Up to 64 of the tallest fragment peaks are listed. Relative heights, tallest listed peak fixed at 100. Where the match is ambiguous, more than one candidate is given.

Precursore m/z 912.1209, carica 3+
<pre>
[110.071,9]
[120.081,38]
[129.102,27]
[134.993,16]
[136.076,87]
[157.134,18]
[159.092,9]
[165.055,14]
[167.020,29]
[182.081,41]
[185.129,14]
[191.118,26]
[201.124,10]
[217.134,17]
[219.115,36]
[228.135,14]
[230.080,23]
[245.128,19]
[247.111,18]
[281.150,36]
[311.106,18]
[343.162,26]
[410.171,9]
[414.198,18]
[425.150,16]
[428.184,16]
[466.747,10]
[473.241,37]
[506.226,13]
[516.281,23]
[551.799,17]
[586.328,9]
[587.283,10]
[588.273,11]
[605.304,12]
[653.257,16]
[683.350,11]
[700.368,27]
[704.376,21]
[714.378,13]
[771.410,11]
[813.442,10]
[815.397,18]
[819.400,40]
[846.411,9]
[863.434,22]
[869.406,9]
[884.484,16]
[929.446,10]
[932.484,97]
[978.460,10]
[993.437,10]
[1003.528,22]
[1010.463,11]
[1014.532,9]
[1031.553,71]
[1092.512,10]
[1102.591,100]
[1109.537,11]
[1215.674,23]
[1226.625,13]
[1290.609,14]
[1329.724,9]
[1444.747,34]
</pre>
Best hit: AFNSGKVDIVAINDPFIDLNYM[Oxidation]VY (99%)
Molecular formula: C126H188N28O38S
Monoisotopic mass: 2733.3360 Da
Mass error: +1.8 ppm
Explained intensity: 76%
Cleavages seen: 14 of 23
Source protein: Glyceraldehyde-3-phosphate dehydrogenase (GAPDH, P04406)
Location: 22-45
Organism: Homo sapiens
Precursor neutral mass: 2733.341 Da
Peak identities:
mz,ion
120.081,imm F
136.076,imm Y
157.134,int(AI-CO)
182.081,y(1)
185.129,int(AI)
191.118,a(2)
217.134,int(PF-CO)
219.115,b(2)
228.135,int(IN)
230.080,int(ND)
245.128,int(PF)
247.111,int(M[Oxidation]V)
281.150,y(2)
311.106,int(YM[Oxidation])
343.162,int(IND)
414.198,int(AIND)
425.150,int(NYM[Oxidation])
428.184,y(3)
466.747,b(9)²⁺
473.241,int(DPFI)
506.226,int(DLNY)
516.281,b(10)²⁺
551.799,b(11)²⁺
586.328,int(PFIDL)
588.273,b(6)-NH3
605.304,b(6)
700.368,int(PFIDLN)
704.376,b(7)
771.410,b(15)²⁺
819.400,b(8)
869.406,y(7)-CH4SO
932.484,b(9)
1014.532,b(10)-NH3
1031.553,b(10)
1102.591,b(11)
1215.674,b(12)
1290.609,y(10)
1329.724,b(13)
1444.747,b(14)

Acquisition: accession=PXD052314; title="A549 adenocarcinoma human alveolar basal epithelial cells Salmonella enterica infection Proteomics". Organisms in this study: Escherichia coli and Homo sapiens. The analysis was done without digesting the sample with a protease. Mass spectrometer: Orbitrap Exploris 480. Fragmentation method: HCD.